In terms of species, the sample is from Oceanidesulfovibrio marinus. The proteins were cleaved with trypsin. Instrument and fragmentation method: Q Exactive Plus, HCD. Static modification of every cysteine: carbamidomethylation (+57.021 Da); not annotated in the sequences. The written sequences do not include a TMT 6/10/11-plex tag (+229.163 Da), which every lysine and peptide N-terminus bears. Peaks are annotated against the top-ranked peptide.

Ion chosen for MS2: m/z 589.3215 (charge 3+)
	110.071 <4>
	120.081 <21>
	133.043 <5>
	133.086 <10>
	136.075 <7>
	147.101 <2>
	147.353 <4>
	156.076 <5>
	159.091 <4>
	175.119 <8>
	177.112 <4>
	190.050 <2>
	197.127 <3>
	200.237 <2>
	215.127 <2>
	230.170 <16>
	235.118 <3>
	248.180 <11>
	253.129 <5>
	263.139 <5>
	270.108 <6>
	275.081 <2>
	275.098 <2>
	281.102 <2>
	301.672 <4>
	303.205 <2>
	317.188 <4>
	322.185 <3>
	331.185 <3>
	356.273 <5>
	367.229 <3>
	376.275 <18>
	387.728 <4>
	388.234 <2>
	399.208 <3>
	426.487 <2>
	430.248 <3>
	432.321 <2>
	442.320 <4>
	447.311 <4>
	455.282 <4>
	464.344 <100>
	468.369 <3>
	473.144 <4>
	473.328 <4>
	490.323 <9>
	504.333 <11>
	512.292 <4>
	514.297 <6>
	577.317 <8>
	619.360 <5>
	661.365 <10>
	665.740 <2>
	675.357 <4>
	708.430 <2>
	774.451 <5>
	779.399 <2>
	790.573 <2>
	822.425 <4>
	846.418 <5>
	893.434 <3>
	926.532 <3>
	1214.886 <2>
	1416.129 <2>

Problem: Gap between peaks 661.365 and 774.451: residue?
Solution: The separation is 113.086, consistent with leucine or isoleucine (L/I) at residue mass 113.084.

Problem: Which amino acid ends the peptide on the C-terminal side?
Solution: Residue: lysine (K).

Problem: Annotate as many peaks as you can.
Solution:
- imm H, 110.071
- imm F, 120.081
- imm C(cam), 133.043
- whole tag, 230.170
- int. GGC, 275.081
- y4-NH3^2, 301.672
- b3^2, 331.185
- b1, 367.229
- y1, 376.275
- b4^2, 387.728
- y2, 447.311
- y3, 504.333
- b2, 514.297
- y4, 619.360
- b3, 661.365
- b4, 774.451
- y5, 779.399
- y7, 893.434

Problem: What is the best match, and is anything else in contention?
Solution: HFFLVGGCDGAK, 99%

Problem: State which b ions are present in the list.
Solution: b1, b2, b3 and b4.

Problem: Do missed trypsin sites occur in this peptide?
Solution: Missed sites: 0.